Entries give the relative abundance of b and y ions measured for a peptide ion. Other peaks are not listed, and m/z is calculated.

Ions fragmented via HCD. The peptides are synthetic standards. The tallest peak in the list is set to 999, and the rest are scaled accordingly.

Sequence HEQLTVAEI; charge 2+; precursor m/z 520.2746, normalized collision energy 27
132.102	599	y1
261.145	150	y2
267.109	60	b2
305.153	70	b5^2
332.182	70	y3
354.687	130	b6^2
390.206	180	b7^2
395.167	90	b3
508.251	140	b4
609.299	370	b5
708.367	899	b6
779.405	999	b7
908.447	889	b8

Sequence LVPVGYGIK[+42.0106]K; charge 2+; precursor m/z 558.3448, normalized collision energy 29
147.113	20	y1
213.160	70	b2
317.218	30	y2
452.269	999	y8^2
487.324	40	y4
501.803	10	y9^2
650.387	30	y5
707.409	340	y6
806.477	80	y7
903.530	250	y8

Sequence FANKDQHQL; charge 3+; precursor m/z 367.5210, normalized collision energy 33
132.102	492	y1
219.113	446	b2
260.160	476	y2
320.656	461	y5^2
333.156	200	b3
384.704	430	y6^2
397.219	999	y3
421.201	169	b7^2
441.725	415	y7^2
477.244	200	y8^2
525.278	261	y4
576.278	92	b5
640.305	938	y5
704.336	92	b6
768.400	599	y6
841.395	92	b7
882.443	108	y7

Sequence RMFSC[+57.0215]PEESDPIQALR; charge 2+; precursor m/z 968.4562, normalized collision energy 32
175.119	120	y1
359.240	10	y3
522.249	10	b4
668.768	20	b11^2
682.280	50	b5
697.436	999	y6
789.340	10	b13^2
824.858	20	b14^2
899.495	40	y8
908.375	50	b7
1028.537	30	y9
1037.418	50	b8
1124.450	20	b9
1239.477	839	b10
1254.632	70	y11
1414.663	20	y12
1449.614	50	b12
1501.695	20	y13
1577.672	20	b13
1648.764	30	y14
1761.793	30	b15
1779.804	20	y15

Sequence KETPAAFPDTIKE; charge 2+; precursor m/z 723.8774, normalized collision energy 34
148.060	186	y1
258.145	256	b2
276.155	999	y2
359.193	395	b3
389.239	93	y3
490.287	116	y4
527.282	46	b5
529.761	23	b10^2
544.785	70	y10^2
595.309	46	y11^2
598.320	116	b6
702.367	511	y6
745.388	256	b7
849.435	139	y7
920.472	70	y8
957.468	93	b9
991.509	70	y9
1058.515	93	b10
1088.562	256	y10
1171.599	116	b11
1189.610	93	y11

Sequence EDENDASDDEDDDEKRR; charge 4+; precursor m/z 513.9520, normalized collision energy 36
175.119	539	y1
230.161	160	y3^2
245.077	310	b2
294.682	599	y4^2
331.220	30	y2
352.196	729	y5^2
374.119	110	b3
409.709	729	y6^2
459.315	100	y3
467.223	669	y7^2
488.162	110	b4
531.744	799	y8^2
588.358	140	y4
589.258	999	y9^2
603.189	460	b5
646.771	659	y10^2
674.226	20	b6
690.287	899	y11^2
703.385	50	y5
725.806	70	y12^2
818.411	30	y6

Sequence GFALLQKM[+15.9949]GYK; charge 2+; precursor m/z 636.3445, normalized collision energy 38
147.113	150	y1
205.097	989	b2
276.134	999	b3
310.176	50	y2
367.198	140	y3
389.218	150	b4
442.239	60	y7^2
498.781	40	y8^2
502.302	80	b5
514.233	170	y4
534.299	20	y9^2
642.328	180	y5
770.387	160	y6
883.471	220	y7
996.555	70	y8
1067.592	50	y9

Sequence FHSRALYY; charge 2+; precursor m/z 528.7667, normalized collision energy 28
182.081	549	y1
285.135	160	b2
345.145	90	y2
356.698	50	b6^2
438.230	40	b7^2
455.233	60	y7^2
529.266	999	y4
599.305	20	b5
712.389	70	b6
772.399	140	y6
875.452	40	b7